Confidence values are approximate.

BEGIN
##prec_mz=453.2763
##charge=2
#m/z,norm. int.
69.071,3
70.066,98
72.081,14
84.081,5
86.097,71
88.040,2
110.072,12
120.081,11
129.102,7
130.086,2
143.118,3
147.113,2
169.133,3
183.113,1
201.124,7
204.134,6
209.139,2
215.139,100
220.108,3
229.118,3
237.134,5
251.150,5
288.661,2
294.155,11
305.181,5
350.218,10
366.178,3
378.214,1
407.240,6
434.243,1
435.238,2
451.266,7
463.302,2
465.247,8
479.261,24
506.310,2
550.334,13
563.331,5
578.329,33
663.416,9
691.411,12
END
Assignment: LDLHVIPV, probable, 85% or anything else, unlikely, 15%
Modified residues: none
Theoretical neutral mass: 904.5382 Da
Precursor error: -0.2 ppm
Matched intensity: 84%
Cleavages seen: 4 of 7
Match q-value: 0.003
Fragment assignments: [(70.07, "Imm-P"), (72.08, "Imm-V"), (86.10, "Imm-L/I"), (88.04, "Imm-D"), (110.07, "Imm-H"), (201.12, "a2"), (209.14, "int(HV-CO)"), (215.14, "y2"), (229.12, "b2"), (237.13, "int(HV)"), (251.15, "int(LH)"), (350.22, "int(LHV)"), (366.18, "int(DLH)"), (451.27, "a4"), (463.30, "int(LHVI)"), (465.25, "int(DLHV)"), (479.26, "b4"), (550.33, "a5"), (578.33, "b5"), (663.42, "a6"), (691.41, "b6")]

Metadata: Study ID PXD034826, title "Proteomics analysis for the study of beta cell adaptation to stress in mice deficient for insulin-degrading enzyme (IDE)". The biological source of the sample is Mus musculus. The proteins were cleaved with trypsin. Mass spectrometer used: timsTOF. Note that fragments of known charge are reported as if singly charged.